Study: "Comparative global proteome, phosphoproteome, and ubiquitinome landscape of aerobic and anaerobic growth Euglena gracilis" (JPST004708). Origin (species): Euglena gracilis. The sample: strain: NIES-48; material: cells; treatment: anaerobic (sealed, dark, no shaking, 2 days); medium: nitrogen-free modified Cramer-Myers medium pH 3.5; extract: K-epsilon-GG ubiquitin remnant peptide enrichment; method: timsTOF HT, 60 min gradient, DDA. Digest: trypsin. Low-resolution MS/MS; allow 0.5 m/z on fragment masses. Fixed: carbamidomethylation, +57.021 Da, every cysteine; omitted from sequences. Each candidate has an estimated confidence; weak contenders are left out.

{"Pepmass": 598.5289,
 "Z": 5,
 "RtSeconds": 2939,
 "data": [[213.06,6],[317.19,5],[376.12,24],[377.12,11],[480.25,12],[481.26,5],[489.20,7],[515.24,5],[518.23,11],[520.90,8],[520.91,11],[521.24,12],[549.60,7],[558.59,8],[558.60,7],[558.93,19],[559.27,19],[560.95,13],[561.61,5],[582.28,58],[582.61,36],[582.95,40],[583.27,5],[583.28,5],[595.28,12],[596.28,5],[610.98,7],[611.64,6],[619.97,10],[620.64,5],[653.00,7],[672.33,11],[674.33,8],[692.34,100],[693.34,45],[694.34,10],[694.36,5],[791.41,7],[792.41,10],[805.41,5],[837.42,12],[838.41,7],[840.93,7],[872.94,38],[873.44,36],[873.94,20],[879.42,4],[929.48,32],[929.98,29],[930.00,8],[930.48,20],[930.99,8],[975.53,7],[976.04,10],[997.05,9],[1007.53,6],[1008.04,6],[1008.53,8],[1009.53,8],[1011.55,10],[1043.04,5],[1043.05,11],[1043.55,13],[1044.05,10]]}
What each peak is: 317.19 y3 +LGK, 480.25 y4 +Y, 595.28 y5 +D, 692.34 y6 +P, 791.41 y7 +V, 975.53 y9 +AL, 879.42 b7, 521.24 b13 3+, 558.93 b14 3+ +L, 872.94 b15 2+ +A, 582.28 b15 3+, 929.98 b16 2+ +I, 1007.53 b18 2+ +VG, 1043.55 b19 2+ +A, 674.33 y6-H2O, 672.33 b18 3+ or b11 2+, 837.42 b14 2+ or b23 3+, 481.26 y4 13C, 596.28 y5 13C, 693.34 y6 13C
Leading candidate: M[+15.9949]RIAEVYHGRLAM[+15.9949]LAIVGALVPDYLGK (0.99)
Calculated monoisotopic mass: 2987.6089 Da
Precursor error: -0.3 ppm
Explained intensity: 45%
From protein: Chloroplast light-harvesting complex I protein Lhca1 (A4QPI5)
Measured neutral mass: 2987.608 Da